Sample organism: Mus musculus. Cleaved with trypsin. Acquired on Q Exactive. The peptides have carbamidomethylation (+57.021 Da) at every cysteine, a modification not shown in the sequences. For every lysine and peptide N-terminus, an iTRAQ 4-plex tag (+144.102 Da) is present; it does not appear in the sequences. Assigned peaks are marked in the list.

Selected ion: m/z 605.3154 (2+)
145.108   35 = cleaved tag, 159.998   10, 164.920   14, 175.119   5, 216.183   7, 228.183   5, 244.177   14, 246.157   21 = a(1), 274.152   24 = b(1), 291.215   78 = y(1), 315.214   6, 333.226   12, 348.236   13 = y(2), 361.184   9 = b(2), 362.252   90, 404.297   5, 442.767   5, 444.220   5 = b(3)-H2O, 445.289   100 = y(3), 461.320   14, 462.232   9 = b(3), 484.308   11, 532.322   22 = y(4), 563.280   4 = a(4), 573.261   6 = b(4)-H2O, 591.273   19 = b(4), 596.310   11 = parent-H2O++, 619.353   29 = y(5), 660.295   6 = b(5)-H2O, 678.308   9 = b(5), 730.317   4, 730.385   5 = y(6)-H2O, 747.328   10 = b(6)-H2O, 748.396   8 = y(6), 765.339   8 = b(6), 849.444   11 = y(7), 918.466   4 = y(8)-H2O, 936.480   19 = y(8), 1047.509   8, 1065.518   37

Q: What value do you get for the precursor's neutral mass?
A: Applying (m/z − 1.00728) × 2 yields 1208.616 Da.

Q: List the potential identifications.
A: ESTESSPGK
Est. probability: 99%

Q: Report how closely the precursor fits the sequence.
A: The calculated m/z equals 605.3137; accordingly, the error equals +2.8 ppm.